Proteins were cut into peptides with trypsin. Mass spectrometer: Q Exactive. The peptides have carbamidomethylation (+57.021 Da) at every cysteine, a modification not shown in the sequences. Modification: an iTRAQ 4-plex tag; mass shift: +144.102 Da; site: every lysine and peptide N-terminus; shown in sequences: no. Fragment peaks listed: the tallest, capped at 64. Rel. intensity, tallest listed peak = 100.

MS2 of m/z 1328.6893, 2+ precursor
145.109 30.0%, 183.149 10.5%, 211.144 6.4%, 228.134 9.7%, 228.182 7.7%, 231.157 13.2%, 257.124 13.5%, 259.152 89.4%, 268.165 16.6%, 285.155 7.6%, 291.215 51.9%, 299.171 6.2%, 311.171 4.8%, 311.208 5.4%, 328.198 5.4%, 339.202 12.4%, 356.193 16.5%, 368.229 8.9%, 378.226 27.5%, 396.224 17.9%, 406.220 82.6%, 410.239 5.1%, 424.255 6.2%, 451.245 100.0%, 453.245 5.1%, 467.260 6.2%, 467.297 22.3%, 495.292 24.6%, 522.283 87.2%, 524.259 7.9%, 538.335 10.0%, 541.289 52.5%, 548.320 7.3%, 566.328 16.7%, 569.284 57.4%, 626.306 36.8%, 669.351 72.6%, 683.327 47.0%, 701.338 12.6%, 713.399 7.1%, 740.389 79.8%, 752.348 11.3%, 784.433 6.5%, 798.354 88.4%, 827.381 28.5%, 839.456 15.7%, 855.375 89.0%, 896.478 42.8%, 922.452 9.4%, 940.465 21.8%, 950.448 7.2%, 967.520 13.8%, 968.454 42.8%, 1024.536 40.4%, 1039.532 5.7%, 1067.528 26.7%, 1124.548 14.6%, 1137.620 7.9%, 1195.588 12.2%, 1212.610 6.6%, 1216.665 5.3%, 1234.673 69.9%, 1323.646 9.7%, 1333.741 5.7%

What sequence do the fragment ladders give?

Neutral mass 2655.364 Da (precursor m/z 1328.6893, 2+).

The y ladder begins at 19.018 (water plus a proton) and is read from the C-terminus:
y1 291.215: +272.197 = K(+144.10)
y2 451.245: +160.030 = C(+57.02)
y3 522.283: +71.038 = A
y4 669.351: +147.068 = F
y5 740.389: +71.038 = A
y6 839.456: +99.067 = V
y7 896.478: +57.022 = G
y8 967.520: +71.042 = A
y9 1024.536: +57.016 = G
y10 1137.620: +113.084 = L/I
y11 1234.673: +97.053 = P
y12 1333.741: +99.068 = V
The whole peptide (MH+) lies 1322.63 above the last y ion, matching an unassigned stretch

b-ion series, N-terminus onward, starting at 1.007 (a proton):
b1 259.152: +258.145 = N with the terminal +144.10
b2 406.220: +147.068 = F
b3 569.284: +163.064 = Y
b4 626.306: +57.022 = G
b5 683.327: +57.021 = G
b6 798.354: +115.027 = a gap consistent with D
b7 855.375: +57.021 = G
b8 968.454: +113.079 = L/I
b9 1067.528: +99.074 = V
b10 1124.548: +57.020 = G
b11 1195.588: +71.040 = A
b12 1323.646: +128.058 = Q

Partial sequence: NFYGG[115.027]GLVGAQVPLGAGVAFACK. Each L may be isoleucine.

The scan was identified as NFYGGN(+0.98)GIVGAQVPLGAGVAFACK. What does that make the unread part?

N(+0.98) accounts for the 115.027 gap (calc. 115.027).
The whole peptide comes to 2655.372 Da, against 2655.364 measured.

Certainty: 0.99
Peak assignments:
145.109  tag ion
183.149  int PL-CO
211.144  int PL
228.134  int QV
231.157  a1
257.124  int GAQ
259.152  b1
268.165  int PLG
285.155  int GAGV
291.215  y1
299.171  int AQV
339.202  int PLGA
356.193  int VGAQ
378.226  a2
396.224  int AQVP
406.220  b2
451.245  y2
495.292  int PLGAGV
522.283  y3
541.289  a3
569.284  b3
626.306  b4
669.351  y4
683.327  b5
740.389  y5
798.354  b6
827.381  a7
839.456  y6
855.375  b7
896.478  y7
940.465  a8
950.448  b8-H2O
967.520  y8
968.454  b8
1024.536  y9
1039.532  a9
1067.528  b9
1124.548  b10
1137.620  y10
1195.588  b11
1234.673  y11
1323.646  b12
1333.741  y12